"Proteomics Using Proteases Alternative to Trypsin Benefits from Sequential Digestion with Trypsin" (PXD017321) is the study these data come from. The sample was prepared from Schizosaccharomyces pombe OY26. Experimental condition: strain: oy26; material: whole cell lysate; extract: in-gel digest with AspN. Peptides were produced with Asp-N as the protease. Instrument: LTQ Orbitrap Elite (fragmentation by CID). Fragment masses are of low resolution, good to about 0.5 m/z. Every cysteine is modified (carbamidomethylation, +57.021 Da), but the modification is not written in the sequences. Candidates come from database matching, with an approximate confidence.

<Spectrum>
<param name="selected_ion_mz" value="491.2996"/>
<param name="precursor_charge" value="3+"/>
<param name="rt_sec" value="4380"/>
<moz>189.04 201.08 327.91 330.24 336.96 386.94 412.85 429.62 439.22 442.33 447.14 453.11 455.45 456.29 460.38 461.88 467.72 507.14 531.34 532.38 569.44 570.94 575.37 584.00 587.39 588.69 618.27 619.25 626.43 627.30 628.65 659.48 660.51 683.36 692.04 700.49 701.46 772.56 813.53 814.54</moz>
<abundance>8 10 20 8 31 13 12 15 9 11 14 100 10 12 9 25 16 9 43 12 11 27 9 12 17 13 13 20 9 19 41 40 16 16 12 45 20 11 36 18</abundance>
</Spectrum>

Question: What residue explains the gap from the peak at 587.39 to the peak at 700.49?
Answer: The gap is 113.10, which matches leucine or isoleucine (L/I), residue mass 113.08.

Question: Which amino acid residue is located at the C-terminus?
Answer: Alanine, symbol A.

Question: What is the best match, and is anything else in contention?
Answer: DTLRTILKAKLEA
Match confidence: 99%

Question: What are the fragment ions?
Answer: {"a2": 189.04, "y7^2": 386.94, "y4-H2O": 442.33, "y12^3": 453.11, "y4": 460.38, "b9^2": 507.14, "y5": 531.34, "y5 13C": 532.38, "b5-H2O": 569.44, "b10^2": 570.94, "b5": 587.39, "y11^2": 628.65, "y6": 659.48, "y6 13C": 660.51, "b12^2": 692.04, "b6": 700.49, "b6 13C": 701.46, "y7": 772.56, "b7": 813.53, "b7 13C": 814.54}

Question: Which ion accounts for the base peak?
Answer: m/z 453.11: y12^3, the last 12 residues (TLRTILKAKLEA), charge 3+.

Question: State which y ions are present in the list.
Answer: y4, y5, y6, y7, y11 and y12.

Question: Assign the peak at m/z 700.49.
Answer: Identity of m/z 700.49: b6 - the first 6 residues (DTLRTI), charge 1+.

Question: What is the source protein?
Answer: Transaldolase (tal1, O42700), residues 310 to 322.